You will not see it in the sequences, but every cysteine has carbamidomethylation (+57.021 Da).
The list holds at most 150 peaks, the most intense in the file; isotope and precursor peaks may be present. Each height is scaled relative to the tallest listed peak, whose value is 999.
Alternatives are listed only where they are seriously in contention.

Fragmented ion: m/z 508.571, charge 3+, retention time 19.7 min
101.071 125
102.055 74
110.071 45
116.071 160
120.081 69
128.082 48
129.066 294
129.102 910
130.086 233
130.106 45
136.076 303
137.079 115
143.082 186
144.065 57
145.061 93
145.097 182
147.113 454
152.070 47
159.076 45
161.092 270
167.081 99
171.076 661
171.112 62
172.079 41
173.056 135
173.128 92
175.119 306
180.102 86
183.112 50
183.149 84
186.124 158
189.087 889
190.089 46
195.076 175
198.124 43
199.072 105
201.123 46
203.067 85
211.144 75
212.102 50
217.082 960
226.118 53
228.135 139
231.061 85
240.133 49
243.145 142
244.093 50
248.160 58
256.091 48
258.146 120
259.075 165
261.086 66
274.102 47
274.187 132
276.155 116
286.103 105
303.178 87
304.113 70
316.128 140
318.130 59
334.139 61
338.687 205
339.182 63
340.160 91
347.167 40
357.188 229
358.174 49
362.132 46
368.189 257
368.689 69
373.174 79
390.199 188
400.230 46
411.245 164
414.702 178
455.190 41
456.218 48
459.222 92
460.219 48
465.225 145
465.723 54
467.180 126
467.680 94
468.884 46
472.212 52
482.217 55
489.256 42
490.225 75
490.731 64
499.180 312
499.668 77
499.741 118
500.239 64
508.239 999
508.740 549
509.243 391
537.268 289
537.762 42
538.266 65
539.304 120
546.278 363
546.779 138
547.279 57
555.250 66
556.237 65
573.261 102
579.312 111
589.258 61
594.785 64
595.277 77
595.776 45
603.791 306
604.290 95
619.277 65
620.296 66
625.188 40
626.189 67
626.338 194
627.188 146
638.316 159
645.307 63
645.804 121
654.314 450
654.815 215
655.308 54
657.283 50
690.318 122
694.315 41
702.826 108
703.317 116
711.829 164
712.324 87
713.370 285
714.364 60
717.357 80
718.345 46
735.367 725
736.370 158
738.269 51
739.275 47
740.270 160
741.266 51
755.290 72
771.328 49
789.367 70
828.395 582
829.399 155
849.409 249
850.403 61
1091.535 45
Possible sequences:
1) TDTDGGKNPTFNEK (secure)
Chemical formula: C63H98N18O26 | Calculated monoisotopic mass: 1522.6900 Da | Precursor neutral mass: 1522.691 Da | Order taken from the database: none
Peak assignments: 217.082 b2 | 129.102 y1-H2O | 189.087 a2 | 735.367 y6 | 147.113 y1 | 654.314 y12^2 | 546.278 y10^2 | 603.791 y11^2 | 537.268 y4 | 368.189 y6^2 | 849.409 y7 | 130.086 y1-NH3 | 357.188 int GGKN | 654.815 y12^2 isotope | 390.199 y3 | 711.829 y13^2 | 638.316 y5 | 736.370 y6 isotope | 186.124 int GK | 243.145 int KN | 546.779 y10^2 isotope | 173.056 int DG | 645.804 y12-NH3^2 | 258.146 y2-H2O | 703.317 y13-NH3^2 | 276.155 y2 | 702.826 y13-H2O^2 | 199.072 b2-H2O | 604.290 y11^2 isotope | 145.061 int DG-CO | 712.324 y13^2 isotope | 717.357 y6-H2O | 373.174 y3-NH3 | 595.277 y11-NH3^2 | 102.055 E immonium | 368.689 y6^2 isotope | 120.081 F immonium | 594.785 y11-H2O^2 | 645.307 y12-H2O^2 | 589.258 int PTFNE | 318.130 b3 | 547.279 y10^2 2nd isotope | 212.102 int NP | 657.283 b7-H2O | 244.093 int NE | 358.174 int DGGK | 771.328 b8-H2O | 256.091 int TDG-H2O | 460.219 int NPTF | 274.102 int TDG | 190.089 a2 isotope | 718.345 y6-NH3 | 595.776 y11-NH3^2 isotope | 130.106 y1-H2O isotope | 489.256 y8^2 | 537.762 y10-NH3^2

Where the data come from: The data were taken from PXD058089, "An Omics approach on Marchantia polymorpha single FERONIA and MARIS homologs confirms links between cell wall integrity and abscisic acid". The origin of the sample is Marchantia polymorpha. Conditions of this sample: run type: fraction series; material: thallus with rhizoids; pooled conditions: Tak-1, Tak-2, Mpfer-1, Mpmri-1; extract: strong cation exchange fractionation; fraction: SCX fraction 5. Proteins were cut into peptides with trypsin. Measured on Q Exactive Plus (HCD).